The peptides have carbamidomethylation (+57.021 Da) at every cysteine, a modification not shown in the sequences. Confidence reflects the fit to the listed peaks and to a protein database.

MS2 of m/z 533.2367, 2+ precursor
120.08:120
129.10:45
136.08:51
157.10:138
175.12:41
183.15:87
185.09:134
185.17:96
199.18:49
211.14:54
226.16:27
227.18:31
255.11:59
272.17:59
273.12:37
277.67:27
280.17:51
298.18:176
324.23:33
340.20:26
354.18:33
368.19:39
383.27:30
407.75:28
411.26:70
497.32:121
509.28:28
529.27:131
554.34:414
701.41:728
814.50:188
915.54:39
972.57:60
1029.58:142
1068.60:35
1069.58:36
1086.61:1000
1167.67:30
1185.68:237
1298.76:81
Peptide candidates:
1. [Gln->pyro-Glu]-QYDFPQER 0.90
Modifications: cyclisation to pyroglutamate on the N-terminus
Molecular formula: C48H64N12O16
Error: +2.4 ppm
Explained intensity: 7%
Bond coverage: 2 of 7
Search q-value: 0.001
Order not fixed by the main ion series: Q1-F4, P5-E7
Labelled peaks: imm. F = 120.08, imm. Y = 136.08, y1 = 175.12, y4 = 529.27
Probable co-eluting peptide: SPILVGGGTIFGPKPR, 3+, precursor 532.65. Ions: b2 = 185.09, y2 = 272.17, b3 = 298.18, b4 = 411.26, y4 = 497.32, y5 = 554.34, y6 = 701.41, y7 = 814.50, y8 = 915.54, y9 = 972.57, y10 = 1029.58, y11 = 1086.61, y12 = 1185.68, y13 = 1298.76

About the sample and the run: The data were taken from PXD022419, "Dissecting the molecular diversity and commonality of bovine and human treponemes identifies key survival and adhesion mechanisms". Experimental condition: organism: Treponema phagedenis; material: cell pellet. Proteolysis was carried out with trypsin. Instrument | Q Exactive.